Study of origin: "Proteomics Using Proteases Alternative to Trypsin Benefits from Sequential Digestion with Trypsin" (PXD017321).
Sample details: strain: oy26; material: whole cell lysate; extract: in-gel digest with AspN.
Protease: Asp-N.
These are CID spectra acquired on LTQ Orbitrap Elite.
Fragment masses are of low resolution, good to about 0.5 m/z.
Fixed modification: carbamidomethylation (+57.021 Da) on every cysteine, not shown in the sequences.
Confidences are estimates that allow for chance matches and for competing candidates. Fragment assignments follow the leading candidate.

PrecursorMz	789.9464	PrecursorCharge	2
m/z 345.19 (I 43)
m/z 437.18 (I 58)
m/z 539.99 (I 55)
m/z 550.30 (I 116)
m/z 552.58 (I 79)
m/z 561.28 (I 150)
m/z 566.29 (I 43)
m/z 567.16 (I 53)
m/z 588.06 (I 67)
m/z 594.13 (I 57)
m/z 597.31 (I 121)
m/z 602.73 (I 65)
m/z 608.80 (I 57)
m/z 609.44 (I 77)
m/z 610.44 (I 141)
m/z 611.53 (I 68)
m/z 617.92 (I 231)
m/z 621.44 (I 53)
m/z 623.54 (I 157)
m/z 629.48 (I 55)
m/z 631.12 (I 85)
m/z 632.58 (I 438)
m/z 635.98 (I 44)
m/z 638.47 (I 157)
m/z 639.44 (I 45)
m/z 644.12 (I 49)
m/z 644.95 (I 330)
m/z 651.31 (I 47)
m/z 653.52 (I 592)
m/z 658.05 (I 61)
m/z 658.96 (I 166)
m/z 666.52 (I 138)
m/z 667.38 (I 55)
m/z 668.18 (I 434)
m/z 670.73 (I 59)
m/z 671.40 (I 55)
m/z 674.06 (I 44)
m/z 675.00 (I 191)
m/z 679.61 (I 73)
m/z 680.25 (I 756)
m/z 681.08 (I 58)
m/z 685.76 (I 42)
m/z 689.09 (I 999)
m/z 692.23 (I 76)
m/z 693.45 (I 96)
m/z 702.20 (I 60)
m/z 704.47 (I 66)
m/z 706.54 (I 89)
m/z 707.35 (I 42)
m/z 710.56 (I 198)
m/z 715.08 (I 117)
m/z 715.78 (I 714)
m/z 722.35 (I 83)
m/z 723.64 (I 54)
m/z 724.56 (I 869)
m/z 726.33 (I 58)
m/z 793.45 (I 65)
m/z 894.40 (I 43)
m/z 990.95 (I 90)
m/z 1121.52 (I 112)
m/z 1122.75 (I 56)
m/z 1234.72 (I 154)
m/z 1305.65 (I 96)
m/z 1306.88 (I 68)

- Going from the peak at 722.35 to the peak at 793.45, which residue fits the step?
  Gap of 71.10 observed, consistent with residue mass 71.04 for alanine (A).

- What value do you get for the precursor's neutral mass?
  Computed: 1577.878 Da. Method: (m/z − 1.00728) × 2.

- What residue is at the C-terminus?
  L/I = leucine or isoleucine.

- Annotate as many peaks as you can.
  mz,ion
345.19,y(4)
437.18,b(4)
550.30,b(5)
651.31,b(6)
722.35,b(7)
793.45,b(8)
894.40,b(9)
1121.52,b(11)
561.28,b(11)++
1234.72,b(12)
617.92,b(12)++
1305.65,b(13)
653.52,b(13)++
689.09,b(14)++
724.56,b(15)++
704.47,b(7)-H2O

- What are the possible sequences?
  1. DIHAITAATNLLAAAI	near certain